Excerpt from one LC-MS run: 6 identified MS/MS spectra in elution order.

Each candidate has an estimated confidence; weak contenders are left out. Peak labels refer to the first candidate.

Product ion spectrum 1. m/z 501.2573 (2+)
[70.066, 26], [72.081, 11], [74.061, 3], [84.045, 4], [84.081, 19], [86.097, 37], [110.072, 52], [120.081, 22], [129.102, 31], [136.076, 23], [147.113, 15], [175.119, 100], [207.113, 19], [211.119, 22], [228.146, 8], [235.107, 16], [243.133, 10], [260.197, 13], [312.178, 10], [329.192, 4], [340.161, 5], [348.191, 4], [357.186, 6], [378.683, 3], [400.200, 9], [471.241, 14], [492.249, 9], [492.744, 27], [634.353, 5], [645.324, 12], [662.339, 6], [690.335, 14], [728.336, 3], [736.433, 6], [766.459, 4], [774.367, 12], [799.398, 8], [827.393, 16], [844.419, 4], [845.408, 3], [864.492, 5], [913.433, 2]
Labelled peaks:
| m/z | ion |
|---|---|
| 84.045 | Imm-E-H2O |
| 110.072 | Imm-H |
| 120.081 | Imm-F |
| 175.119 | y1+ |
| 211.119 | b2-NH3+ |
| 228.146 | b2+ |
| 312.178 | y2+ |
| 329.192 | a3+ |
| 340.161 | b3-NH3+ |
| 357.186 | b3+ |
| 378.683 | y5-H2O++ |
| 492.249 | precursor-H2O++ |
| 492.744 | precursor-NH3++ |
| 645.324 | y4+ |
| 662.339 | a5+ |
| 690.335 | b5+ |
| 774.367 | y5+ |
| 799.398 | a6+ |
| 827.393 | b6+ |
| 913.433 | y6-NH3+ |
Candidate sequences:
#1 AREWFHR, probability 0.95
Modified residues: none
Intensity explained: 55%

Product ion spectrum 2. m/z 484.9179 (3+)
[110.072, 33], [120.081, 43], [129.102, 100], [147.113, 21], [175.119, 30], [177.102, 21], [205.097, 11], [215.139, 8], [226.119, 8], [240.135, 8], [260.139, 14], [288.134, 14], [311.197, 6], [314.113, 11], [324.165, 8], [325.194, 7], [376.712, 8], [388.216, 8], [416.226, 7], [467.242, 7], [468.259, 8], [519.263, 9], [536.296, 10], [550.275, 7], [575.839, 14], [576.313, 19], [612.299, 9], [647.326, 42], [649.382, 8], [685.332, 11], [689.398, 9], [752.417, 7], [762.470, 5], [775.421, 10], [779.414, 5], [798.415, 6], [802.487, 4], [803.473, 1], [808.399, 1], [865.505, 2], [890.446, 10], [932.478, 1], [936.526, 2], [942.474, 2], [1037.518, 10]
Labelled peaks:
| m/z | ion |
|---|---|
| 120.081 | Imm-F |
| 175.119 | y1+ |
| 324.165 | y5++ |
| 388.216 | y6++ |
| 416.226 | b3+ |
| 519.263 | y8++ |
| 550.275 | y4+ |
| 612.299 | y9++ |
| 647.326 | y5+ |
| 775.421 | y6+ |
| 890.446 | y7+ |
| 1037.518 | y8+ |
Candidate sequences:
#1 KTWFDKPNFNR, probability 0.99
Modified residues: none
Intensity explained: 33%

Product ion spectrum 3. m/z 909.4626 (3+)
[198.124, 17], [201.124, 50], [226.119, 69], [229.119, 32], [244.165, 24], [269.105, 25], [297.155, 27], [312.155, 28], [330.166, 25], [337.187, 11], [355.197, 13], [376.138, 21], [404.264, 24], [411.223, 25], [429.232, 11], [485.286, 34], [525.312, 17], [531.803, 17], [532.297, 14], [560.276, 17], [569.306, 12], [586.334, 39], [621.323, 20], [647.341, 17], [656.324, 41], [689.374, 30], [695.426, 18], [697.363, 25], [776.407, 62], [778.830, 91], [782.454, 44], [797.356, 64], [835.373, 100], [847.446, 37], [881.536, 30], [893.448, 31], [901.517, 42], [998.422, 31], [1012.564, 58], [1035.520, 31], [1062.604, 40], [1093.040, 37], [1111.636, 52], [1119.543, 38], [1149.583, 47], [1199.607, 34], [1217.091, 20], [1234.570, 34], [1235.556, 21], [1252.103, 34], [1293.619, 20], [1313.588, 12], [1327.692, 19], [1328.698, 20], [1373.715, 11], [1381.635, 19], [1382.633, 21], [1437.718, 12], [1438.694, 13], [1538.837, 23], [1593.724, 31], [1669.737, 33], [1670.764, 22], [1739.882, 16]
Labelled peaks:
| m/z | ion |
|---|---|
| 201.124 | a2+ |
| 229.119 | b2+ |
| 312.155 | b3-H2O+ |
| 330.166 | b3+ |
| 411.223 | b4-H2O+ |
| 429.232 | b4+ |
| 560.276 | y10++ |
| 776.407 | b7-H2O+ |
| 893.448 | y8+ |
| 1035.520 | y19++ |
| 1093.040 | y20++ |
| 1119.543 | y10+ |
| 1149.583 | y21++ |
| 1293.619 | y12+ |
Candidate sequences:
#1 DLTVLDHTRPTALSSPELSSWSASR, probability 0.90
Modified residues: none
Intensity explained: 23%

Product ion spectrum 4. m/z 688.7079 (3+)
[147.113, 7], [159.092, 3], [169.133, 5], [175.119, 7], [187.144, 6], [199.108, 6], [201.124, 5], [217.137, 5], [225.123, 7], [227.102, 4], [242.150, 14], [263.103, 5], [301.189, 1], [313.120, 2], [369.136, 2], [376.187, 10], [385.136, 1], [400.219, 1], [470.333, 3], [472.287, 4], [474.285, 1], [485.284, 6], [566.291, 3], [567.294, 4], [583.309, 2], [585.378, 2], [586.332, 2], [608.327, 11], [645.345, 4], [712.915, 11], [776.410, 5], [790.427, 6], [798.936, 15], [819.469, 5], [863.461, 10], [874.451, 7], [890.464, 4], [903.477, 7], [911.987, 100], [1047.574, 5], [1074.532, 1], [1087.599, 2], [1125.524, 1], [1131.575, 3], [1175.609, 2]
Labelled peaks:
| m/z | ion |
|---|---|
| 175.119 | y1+ |
| 199.108 | internal-PE-CO |
| 201.124 | internal-LS |
| 225.123 | b2-NH3+ |
| 227.102 | internal-PE |
| 242.150 | b2+ |
| 472.287 | y4+ |
| 585.378 | y5+ |
| 608.327 | y16+++ |
| 712.915 | y12++ |
| 790.427 | y14-NH3++ |
| 798.936 | y14++ |
| 863.461 | y15++ |
| 903.477 | y16-NH3++ |
| 911.987 | y16++ |
Candidate sequences:
#1 IQPEGDAQRIEELLSLPR, probability 0.90
Modified residues: none
Intensity explained: 65%

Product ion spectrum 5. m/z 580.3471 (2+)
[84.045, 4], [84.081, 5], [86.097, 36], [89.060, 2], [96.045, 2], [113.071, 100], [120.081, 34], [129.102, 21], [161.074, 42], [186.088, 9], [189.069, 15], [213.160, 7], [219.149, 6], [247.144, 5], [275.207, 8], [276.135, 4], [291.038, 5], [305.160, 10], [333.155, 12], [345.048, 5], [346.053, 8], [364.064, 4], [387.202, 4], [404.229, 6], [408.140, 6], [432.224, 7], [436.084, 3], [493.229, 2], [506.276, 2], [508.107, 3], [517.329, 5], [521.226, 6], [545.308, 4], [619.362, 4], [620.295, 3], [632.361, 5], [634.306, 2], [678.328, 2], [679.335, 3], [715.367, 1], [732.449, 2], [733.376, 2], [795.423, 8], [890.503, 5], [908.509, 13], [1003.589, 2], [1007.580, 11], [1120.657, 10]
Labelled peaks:
| m/z | ion |
|---|---|
| 86.097 | Imm-L/I |
| 129.102 | a2+ |
| 506.276 | y4+ |
| 619.362 | y5+ |
| 732.449 | y6+ |
| 890.503 | y8+ |
| 1003.589 | y9+ |
Candidate sequences:
#1 GVLGTILTMVR, probability 0.99
Modified residues: none
Intensity explained: 15%
Probably co-isolated: GMGGAFVLVLYDEIKK/3 at m/z 580.65, with b2+ 189.069, y2+ 275.207, y5+ 632.361, b8+ 733.376, y6+ 795.423, y7+ 908.509, y8+ 1007.580, y9+ 1120.657

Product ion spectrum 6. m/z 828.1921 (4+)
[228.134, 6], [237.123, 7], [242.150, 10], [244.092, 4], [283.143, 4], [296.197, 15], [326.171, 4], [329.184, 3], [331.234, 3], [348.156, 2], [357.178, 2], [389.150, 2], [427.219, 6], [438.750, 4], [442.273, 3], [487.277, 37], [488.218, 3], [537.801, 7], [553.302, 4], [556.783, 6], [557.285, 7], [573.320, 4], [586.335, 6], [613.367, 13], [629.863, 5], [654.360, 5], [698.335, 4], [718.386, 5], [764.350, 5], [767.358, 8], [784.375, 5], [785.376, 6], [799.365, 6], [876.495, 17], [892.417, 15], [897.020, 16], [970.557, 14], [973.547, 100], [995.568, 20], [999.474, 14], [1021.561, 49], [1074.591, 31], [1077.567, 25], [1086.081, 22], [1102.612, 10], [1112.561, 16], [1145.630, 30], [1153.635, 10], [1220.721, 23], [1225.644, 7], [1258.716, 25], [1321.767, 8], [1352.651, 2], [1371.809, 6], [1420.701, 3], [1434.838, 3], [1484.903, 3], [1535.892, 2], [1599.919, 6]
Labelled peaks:
| m/z | ion |
|---|---|
| 613.367 | y5+ |
| 764.350 | b7+ |
| 892.417 | b9+ |
| 897.020 | y16++ |
| 970.557 | y17++ |
| 995.568 | y8+ |
| 1102.612 | y19++ |
| 1220.721 | y10+ |
| 1321.767 | y11+ |
| 1352.651 | b13-H2O+ |
| 1434.838 | y12+ |
| 1535.892 | y13+ |
Candidate sequences:
#1 KQATYGDAGLTYTFSGLTLTPKPWVPVLER, probability 0.90
Modified residues: none
Intensity explained: 19%
Probably co-isolated: LSIQDNNVDLILATPPFSRLEK/3 at m/z 828.46, with b7+ 785.376, y7+ 876.495, y8+ 973.547, b9+ 999.474, y9+ 1074.591, b10+ 1112.561, y10+ 1145.630, b11+ 1225.644, y11+ 1258.716, y12+ 1371.809, y14+ 1599.919

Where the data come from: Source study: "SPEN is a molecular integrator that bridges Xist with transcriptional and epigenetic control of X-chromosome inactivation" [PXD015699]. The sample under study is from Mus musculus. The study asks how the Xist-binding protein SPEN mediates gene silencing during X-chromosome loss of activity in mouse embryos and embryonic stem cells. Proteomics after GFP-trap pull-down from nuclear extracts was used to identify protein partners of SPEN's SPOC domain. Sample details: material: nuclear extract; extract: GFP-trap immunoprecipitate. Proteolysis was carried out with trypsin. Instrument = Q Exactive HF-X; fragmentation = HCD.